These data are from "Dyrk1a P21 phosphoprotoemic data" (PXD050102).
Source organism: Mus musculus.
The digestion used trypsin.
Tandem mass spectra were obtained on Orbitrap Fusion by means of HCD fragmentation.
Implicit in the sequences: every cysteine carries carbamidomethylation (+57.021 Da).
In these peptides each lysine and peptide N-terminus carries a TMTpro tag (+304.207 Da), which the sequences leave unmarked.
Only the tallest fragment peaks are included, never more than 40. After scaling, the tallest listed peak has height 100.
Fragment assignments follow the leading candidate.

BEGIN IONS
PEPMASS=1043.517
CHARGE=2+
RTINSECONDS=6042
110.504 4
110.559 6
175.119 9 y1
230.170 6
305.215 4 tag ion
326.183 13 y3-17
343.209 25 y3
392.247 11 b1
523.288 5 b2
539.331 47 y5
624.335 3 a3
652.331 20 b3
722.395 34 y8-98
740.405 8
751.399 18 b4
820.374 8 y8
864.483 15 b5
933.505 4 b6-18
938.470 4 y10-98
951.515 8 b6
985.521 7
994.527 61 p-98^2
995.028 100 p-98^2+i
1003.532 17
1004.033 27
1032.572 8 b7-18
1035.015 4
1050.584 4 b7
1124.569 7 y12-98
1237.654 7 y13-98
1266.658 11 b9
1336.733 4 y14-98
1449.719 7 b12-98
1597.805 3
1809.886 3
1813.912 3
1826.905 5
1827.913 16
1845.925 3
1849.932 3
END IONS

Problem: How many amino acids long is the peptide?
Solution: Peptide length = 17 residues.

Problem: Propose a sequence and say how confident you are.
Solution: SMEVLSVTDGGS(ph)PVPAR, high, 99%

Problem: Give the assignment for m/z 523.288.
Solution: The peak at m/z 523.288 belongs to b2, i.e. the first 2 residues (SM), charge 1+.